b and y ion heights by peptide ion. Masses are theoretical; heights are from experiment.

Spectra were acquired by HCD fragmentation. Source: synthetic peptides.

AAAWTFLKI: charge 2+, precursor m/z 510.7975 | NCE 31
<pre>
m/z 132.102 (I 11) y1
m/z 143.081 (I 100) b2
m/z 214.119 (I 30) b3
m/z 260.197 (I 55) y2
m/z 373.281 (I 17) y3
m/z 400.198 (I 9) b4
m/z 404.242 (I 9) y6^2
m/z 501.246 (I 5) b5
m/z 520.349 (I 29) y4
m/z 621.397 (I 96) y5
m/z 648.314 (I 6) b6
m/z 761.398 (I 5) b7
m/z 807.476 (I 67) y6
m/z 878.513 (I 79) y7
m/z 949.551 (I 12) y8
</pre>

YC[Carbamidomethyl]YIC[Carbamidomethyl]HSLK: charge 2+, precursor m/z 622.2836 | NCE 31
<pre>
m/z 147.113 (I 18) y1
m/z 260.197 (I 8) y2
m/z 324.101 (I 59) b2
m/z 347.229 (I 11) y3
m/z 460.737 (I 7) y7^2
m/z 484.288 (I 11) y4
m/z 487.165 (I 12) b3
m/z 540.752 (I 35) y8^2
m/z 644.318 (I 41) y5
m/z 757.403 (I 39) y6
m/z 920.466 (I 100) y7
m/z 1080.496 (I 21) y8
m/z 1097.454 (I 3) b8
</pre>

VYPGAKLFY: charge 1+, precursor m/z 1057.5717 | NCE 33
<pre>
m/z 263.139 (I 16) b2
m/z 329.150 (I 8) y2
m/z 417.213 (I 3) b4
m/z 442.234 (I 1) y3
m/z 488.250 (I 16) b5
m/z 570.329 (I 30) y4
m/z 616.345 (I 6) b6
m/z 641.366 (I 7) y5
m/z 698.387 (I 4) y6
m/z 729.429 (I 60) b7
m/z 795.440 (I 100) y7
m/z 876.498 (I 22) b8
m/z 958.503 (I 9) y8
</pre>

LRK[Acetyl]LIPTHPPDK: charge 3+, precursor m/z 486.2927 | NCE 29
<pre>
m/z 147.113 (I 39) y1
m/z 220.653 (I 7) b3^2
m/z 228.626 (I 4) y4^2
m/z 262.140 (I 2) y2
m/z 270.192 (I 1) b2
m/z 277.195 (I 16) b4^2
m/z 297.156 (I 9) y5^2
m/z 333.737 (I 5) b5^2
m/z 359.193 (I 8) y3
m/z 382.263 (I 2) b6^2
m/z 396.206 (I 37) y7^2
m/z 440.298 (I 18) b3
m/z 452.748 (I 2) y8^2
m/z 456.245 (I 100) y4
m/z 501.316 (I 7) b8^2
m/z 553.382 (I 82) b4
m/z 593.304 (I 12) y5
m/z 655.883 (I 22) b11^2
m/z 666.466 (I 46) b5
m/z 694.352 (I 12) y6
m/z 791.405 (I 78) y7
m/z 864.567 (I 20) b7
m/z 1001.625 (I 10) b8
</pre>

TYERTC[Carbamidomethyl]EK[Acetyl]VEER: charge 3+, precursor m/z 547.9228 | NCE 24
<pre>
m/z 175.119 (I 3) y1
m/z 265.118 (I 10) b2
m/z 304.162 (I 4) y2
m/z 351.693 (I 1) y5^2
m/z 406.174 (I 1) b6^2
m/z 433.204 (I 11) y3
m/z 532.273 (I 13) y4
m/z 546.753 (I 3) y8^2
m/z 550.262 (I 1) b4
m/z 555.748 (I 9) b8^2
m/z 605.282 (I 1) b9^2
m/z 624.804 (I 7) y9^2
m/z 689.325 (I 100) y10^2
m/z 702.378 (I 5) y5
m/z 770.857 (I 26) y11^2
m/z 811.340 (I 1) b6
m/z 831.421 (I 2) y6
m/z 940.383 (I 3) b7
m/z 1110.488 (I 3) b8
</pre>